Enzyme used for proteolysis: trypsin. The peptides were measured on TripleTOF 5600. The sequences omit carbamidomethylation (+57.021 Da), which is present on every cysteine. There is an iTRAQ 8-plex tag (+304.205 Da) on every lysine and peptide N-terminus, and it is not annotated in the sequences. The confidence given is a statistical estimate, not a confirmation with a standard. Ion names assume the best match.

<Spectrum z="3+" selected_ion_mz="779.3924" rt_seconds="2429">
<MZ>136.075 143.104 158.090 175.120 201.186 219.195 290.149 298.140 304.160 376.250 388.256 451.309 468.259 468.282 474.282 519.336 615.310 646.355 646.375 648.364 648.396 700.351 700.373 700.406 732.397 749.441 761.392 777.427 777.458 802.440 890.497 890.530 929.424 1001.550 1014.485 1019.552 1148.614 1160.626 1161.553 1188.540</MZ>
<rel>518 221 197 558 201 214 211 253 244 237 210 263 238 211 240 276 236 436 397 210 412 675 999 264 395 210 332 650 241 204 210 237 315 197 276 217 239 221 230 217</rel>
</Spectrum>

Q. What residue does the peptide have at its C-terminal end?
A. Arginine, symbol R.

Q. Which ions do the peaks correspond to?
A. 158.090: y1-NH3, 175.120: y1, 290.149: y2, 298.140: int. PEA, 519.336: b2, 648.396: b3, 700.373: y6, 749.441: a4, 777.427: b4, 890.497: b5, 929.424: y8, 1001.550: b6-H2O, 1019.552: b6, 1148.614: b7, 1188.540: y10

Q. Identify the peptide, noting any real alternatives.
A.
  TLEELEEMQNDPEAIDR: 90%

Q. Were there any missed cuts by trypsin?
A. Missed sites: 0.

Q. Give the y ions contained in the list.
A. y1, y2, y6, y8 and y10.

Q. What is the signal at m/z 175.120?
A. For m/z 175.120, the assignment is y1: the last residue (R), charge 1+.

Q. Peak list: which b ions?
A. b2, b3, b4, b5, b6 and b7.